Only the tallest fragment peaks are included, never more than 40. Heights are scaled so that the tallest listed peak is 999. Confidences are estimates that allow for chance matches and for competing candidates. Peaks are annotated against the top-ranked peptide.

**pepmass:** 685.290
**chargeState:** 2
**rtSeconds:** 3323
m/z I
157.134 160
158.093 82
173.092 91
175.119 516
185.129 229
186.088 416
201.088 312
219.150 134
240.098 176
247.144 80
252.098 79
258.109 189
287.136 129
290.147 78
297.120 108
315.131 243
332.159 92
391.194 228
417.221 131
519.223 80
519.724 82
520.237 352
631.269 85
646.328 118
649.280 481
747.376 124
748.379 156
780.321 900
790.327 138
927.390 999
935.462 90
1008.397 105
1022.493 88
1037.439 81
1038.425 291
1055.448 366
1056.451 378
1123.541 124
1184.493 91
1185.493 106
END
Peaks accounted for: 175.119 (y1), 290.147 (y2), 391.194 (y3), 520.237 (y4), 649.280 (y5), 780.321 (y6), 927.390 (y7), 1055.448 (y8), 1184.493 (y9), 186.088 (b3), 315.131 (b4), 631.269 (y5-H2O), 1037.439 (y8-H2O), 1038.425 (y8-NH3), 519.223 (y8-H2O(2+)), 297.120 (b4-H2O), 158.093 (a3), 287.136 (a4), 173.092 (internal AE-CO), 201.088 (internal AE), 240.098 (internal EQ-H2O), 258.109 (internal EQ), 519.724 (y8-H2O(2+) isotope), 1056.451 (y8 isotope), 1185.493 (y9 isotope)
Hits:
1. GGAEQFMEETDR (0.99)
Modifications: none; Calculated mass: 1368.5616 Da; Share of listed intensity explained: 79%; Backbone bonds with an ion: 9 of 11; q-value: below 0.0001; Protein match: T-complex protein 1 subunit eta (cct7, Q8JHG7); Residues: 376-387; Observed mass: 1368.565 Da; Order not fixed by the main ion series: G1-A3

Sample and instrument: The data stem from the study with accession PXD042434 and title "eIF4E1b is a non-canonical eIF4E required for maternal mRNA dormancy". organism=Danio rerio. The sample was digested using trypsin. The data were collected using HCD fragmentation.